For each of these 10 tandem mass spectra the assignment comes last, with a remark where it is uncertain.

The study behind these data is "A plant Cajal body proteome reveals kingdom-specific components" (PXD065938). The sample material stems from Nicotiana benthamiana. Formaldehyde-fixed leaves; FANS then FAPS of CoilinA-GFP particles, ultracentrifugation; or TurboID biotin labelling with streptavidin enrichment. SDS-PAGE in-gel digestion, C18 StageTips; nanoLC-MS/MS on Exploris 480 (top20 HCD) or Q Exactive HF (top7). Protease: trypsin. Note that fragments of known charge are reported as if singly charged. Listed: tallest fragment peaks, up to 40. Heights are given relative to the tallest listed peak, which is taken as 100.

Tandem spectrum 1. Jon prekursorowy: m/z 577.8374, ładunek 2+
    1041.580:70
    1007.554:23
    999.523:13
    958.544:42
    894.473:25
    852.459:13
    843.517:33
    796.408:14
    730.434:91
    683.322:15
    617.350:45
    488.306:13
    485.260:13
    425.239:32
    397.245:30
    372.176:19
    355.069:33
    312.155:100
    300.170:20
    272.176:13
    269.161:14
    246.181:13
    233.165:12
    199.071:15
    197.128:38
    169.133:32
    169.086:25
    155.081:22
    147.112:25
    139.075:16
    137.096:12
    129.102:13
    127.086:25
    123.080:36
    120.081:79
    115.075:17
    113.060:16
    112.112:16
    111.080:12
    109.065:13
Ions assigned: none
ID: no reliable match
Observed mass: 1153.660 Da

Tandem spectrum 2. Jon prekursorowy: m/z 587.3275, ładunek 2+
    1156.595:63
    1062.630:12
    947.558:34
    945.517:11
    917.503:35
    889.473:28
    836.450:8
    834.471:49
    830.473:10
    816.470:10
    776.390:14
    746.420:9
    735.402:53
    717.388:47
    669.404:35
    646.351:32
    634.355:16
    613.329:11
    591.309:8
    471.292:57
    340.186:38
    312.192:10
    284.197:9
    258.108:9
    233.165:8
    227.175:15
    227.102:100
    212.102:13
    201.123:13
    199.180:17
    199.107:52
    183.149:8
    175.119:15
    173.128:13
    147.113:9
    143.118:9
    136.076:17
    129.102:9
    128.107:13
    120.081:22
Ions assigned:
y1	147.113
y4	471.292
y5	634.355
y6	735.402
y7	834.471
y8	947.558
b2	227.102
b3	340.186
y1-H2O	129.102
y6-H2O	717.388
a2	199.107
a3	312.192
internal VT-CO	173.128
internal VT	201.123
internal PN	212.102
internal ALV	284.197
Imm-Y	136.076
ID: [Delta:H(2)C(2)]-EALVTYPNLK
Posterior probability: 0.90
Mods: an acetaldehyde adduct on the N-terminus
Observed mass: 1172.640 Da

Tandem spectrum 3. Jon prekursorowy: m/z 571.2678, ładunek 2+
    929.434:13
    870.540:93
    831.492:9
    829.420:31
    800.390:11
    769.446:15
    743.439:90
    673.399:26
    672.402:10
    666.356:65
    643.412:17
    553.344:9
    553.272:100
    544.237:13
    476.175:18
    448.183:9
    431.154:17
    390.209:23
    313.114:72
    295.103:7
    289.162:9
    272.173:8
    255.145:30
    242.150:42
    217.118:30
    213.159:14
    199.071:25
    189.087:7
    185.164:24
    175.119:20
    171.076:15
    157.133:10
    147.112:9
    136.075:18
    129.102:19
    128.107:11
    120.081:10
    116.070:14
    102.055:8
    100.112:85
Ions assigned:
y1	175.119
y3	289.162
y4	390.209
y5	553.272
y6	666.356
y7	829.420
b2	199.071
b3	313.114
b4	476.175
b3-H2O	295.103
a2	171.076
a4	448.183
Imm-Y	136.075
ID: [Delta:H(2)C(2)]-DGNYLYTGGR
Posterior probability: 0.85
Mods: an acetaldehyde adduct on the N-terminus
Observed mass: 1140.521 Da

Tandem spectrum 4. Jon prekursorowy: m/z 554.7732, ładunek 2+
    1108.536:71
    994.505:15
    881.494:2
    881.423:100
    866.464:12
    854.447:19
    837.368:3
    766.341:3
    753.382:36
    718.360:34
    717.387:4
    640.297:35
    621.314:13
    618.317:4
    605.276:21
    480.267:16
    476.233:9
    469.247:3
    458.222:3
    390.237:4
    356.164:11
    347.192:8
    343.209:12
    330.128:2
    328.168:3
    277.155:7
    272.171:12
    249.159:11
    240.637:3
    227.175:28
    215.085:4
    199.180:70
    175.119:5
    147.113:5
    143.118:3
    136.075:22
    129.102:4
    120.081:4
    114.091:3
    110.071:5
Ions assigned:
y1	175.119
y2	272.171
y3	343.209
y4	480.267
y4^2	240.637
y5	640.297
y6	753.382
y7	866.464
b3	356.164
b4	469.247
b6	766.341
b7	837.368
a2	215.085
a3	328.168
parent	1108.536
Imm-H	110.071
ID: C[Pyro-carbamidomethyl]VILC[Carbamidomethyl]HAPR
Posterior probability: 0.75
Observed mass: 1107.532 Da

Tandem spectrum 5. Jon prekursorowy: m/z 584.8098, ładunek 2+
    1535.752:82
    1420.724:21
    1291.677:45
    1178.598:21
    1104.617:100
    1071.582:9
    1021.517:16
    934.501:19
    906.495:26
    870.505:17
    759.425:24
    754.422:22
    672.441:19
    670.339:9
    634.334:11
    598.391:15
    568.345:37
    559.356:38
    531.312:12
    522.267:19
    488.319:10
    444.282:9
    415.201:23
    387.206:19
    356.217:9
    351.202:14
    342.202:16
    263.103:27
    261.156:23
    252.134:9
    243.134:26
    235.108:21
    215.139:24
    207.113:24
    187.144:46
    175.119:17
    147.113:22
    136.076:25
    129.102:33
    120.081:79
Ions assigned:
y1	175.119
y4	488.319
y5	559.356
y6	672.441
y8	934.501
b2	235.108
y8-CH4SO	870.505
a2	207.113
Imm-Y	136.076
ID: AYDM[Oxidation]IASLLR
Posterior probability: 0.60
Runners-up: HPM[Oxidation]DALSILR 0.15
Observed mass: 1167.605 Da

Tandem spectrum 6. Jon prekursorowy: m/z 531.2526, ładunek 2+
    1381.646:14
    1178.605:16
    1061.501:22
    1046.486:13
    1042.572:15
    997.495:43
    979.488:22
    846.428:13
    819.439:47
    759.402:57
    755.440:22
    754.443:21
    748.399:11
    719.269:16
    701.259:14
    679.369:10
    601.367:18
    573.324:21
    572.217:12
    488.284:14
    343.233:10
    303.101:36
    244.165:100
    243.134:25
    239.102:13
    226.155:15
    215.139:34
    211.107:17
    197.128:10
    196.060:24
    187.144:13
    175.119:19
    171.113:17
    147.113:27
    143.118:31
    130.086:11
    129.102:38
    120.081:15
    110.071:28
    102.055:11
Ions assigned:
y1	147.113
y2	244.165
y3	343.233
y5	573.324
y6	759.402
b2	303.101
b5	719.269
y1-H2O	129.102
y1-NH3	130.086
y2-H2O	226.155
b4-H2O	572.217
b5-H2O	701.259
parent	1061.501
Imm-E	102.055
ID: [Acetyl]-EMWTEVPK
Posterior probability: 0.90
Mods: acetylation on the N-terminus
Formula: C48H72N10O15S
Observed mass: 1060.491 Da

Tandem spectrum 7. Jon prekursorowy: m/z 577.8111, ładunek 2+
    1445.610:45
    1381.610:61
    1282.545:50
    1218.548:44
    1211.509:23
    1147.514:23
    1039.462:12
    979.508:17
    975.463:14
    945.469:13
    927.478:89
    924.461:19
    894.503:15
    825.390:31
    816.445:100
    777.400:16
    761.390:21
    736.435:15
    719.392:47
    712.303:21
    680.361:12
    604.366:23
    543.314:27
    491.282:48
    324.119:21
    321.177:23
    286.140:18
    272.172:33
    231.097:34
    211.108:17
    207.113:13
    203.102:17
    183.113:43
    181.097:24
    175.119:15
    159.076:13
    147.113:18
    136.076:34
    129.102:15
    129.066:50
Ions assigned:
y1	175.119
y6	736.435
y8	894.503
b2	159.076
b10	979.508
Imm-Y	136.076
ID: TGTGTSYVVLR with an M+1 precursor
Posterior probability: 0.50
Observed mass: 1153.608 Da (M+1 peak)

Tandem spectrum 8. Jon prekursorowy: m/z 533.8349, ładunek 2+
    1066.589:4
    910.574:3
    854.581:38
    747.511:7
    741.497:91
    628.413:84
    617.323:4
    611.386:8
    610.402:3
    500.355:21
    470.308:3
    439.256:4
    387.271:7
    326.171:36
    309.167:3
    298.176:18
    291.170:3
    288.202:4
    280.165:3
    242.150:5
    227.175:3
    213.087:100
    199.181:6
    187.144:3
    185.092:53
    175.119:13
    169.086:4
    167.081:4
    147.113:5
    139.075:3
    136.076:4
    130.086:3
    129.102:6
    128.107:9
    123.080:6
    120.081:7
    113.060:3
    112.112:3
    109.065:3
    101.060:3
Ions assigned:
y1	175.119
y2	288.202
y3	387.271
y4	500.355
y5	628.413
y6	741.497
y7	854.581
b2	213.087
b3	326.171
b4	439.256
y5-NH3	611.386
a2	185.092
a3	298.176
internal LI-CO	199.181
internal LI	227.175
internal IQ	242.150
ID: [Delta:H(2)C(2)]-DALIQIVLR
Posterior probability: 0.85
Mods: an acetaldehyde adduct on the N-terminus
Observed mass: 1065.655 Da

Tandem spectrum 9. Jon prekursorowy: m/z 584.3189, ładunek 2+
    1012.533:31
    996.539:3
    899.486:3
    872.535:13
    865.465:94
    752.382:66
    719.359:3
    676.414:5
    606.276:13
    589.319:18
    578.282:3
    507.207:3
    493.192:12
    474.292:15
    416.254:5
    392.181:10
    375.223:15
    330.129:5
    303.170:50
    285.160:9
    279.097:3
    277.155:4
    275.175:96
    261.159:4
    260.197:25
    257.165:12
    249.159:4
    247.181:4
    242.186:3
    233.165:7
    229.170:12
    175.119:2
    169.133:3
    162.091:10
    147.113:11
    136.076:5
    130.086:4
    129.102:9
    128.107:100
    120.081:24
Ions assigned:
y1	147.113
y2	260.197
y3	375.223
y4	474.292
y5	589.319
y6	752.382
y7	865.465
y8	1012.533
b2	303.170
b3	416.254
y1-H2O	129.102
y1-NH3	130.086
y2-H2O	242.186
b2-H2O	285.160
a1	128.107
a2	275.175
internal FL-CO	233.165
internal LY-CO	249.159
internal FL	261.159
internal LY	277.155
internal YD	279.097
internal DVD	330.129
internal LYD	392.181
internal YDVD	493.192
Imm-F	120.081
Imm-Y	136.076
ID: [Acetyl]-LFLYDVDLK
Posterior probability: 0.85
Mods: acetylation on the N-terminus
Formula: C57H86N10O16
Observed mass: 1166.623 Da

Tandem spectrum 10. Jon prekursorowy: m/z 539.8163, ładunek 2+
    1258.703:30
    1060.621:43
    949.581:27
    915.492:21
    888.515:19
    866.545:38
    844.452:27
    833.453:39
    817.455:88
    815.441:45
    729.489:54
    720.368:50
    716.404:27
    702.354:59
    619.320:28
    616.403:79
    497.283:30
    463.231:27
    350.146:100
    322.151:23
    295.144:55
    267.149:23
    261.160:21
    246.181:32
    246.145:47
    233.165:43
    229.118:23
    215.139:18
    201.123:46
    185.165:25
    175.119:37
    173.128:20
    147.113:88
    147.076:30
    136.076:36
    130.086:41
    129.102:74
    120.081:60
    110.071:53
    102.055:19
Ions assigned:
y1	147.113
y2	246.181
y6	616.403
y7	729.489
y8	866.545
b3	350.146
b4	463.231
b6	619.320
b7	720.368
b8	833.453
y1-H2O	129.102
y1-NH3	130.086
b7-H2O	702.354
b8-H2O	815.441
a3	322.151
internal VT-CO	173.128
internal VT	201.123
internal TL	215.139
Imm-E	102.055
Imm-H	110.071
ID: [Delta:H(2)C(2)]-EGHLGVTLVK
Posterior probability: 0.85
Mods: an acetaldehyde adduct on the N-terminus
Observed mass: 1077.618 Da